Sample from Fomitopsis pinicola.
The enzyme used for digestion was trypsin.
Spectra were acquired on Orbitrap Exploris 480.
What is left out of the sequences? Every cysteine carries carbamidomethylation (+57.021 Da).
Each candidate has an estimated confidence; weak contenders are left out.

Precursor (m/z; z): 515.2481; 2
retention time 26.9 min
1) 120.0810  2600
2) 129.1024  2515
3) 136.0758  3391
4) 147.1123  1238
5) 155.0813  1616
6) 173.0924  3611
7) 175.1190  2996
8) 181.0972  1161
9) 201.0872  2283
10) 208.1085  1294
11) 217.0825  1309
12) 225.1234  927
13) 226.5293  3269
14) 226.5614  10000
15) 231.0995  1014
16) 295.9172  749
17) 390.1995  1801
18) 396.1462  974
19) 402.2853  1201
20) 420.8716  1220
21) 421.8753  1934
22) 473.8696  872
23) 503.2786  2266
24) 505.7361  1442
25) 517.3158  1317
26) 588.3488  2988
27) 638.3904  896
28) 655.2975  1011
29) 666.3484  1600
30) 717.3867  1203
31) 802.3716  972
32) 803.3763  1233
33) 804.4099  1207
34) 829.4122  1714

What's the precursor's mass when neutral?
The calculation (m/z − 1.00728) × 2 returns 1028.482 Da.

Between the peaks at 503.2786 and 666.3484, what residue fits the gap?
For a gap of 163.0698, the match is tyrosine (Y), with residue mass 163.0633.

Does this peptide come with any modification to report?
None to report.

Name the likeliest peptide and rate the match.
AEYYLNEK - 99%

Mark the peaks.
173.0924: a2, 136.0758: Y immonium, 129.1024: y1-H2O, 201.0872: b2, 503.2786: y4, 390.1995: y3, 829.4122: y6, 666.3484: y5, 147.1123: y1

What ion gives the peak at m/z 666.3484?
m/z 666.3484 = y5; the last 5 residues (YLNEK), charge 1+.

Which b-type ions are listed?
b2.

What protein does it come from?
MICOS complex subunit MIC60 (DAEQUDRAFT_713485, A0A165NWC1, Daedalea quercina), residues 614 to 621; it is shared, with other genes numbering 1.

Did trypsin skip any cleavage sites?
No.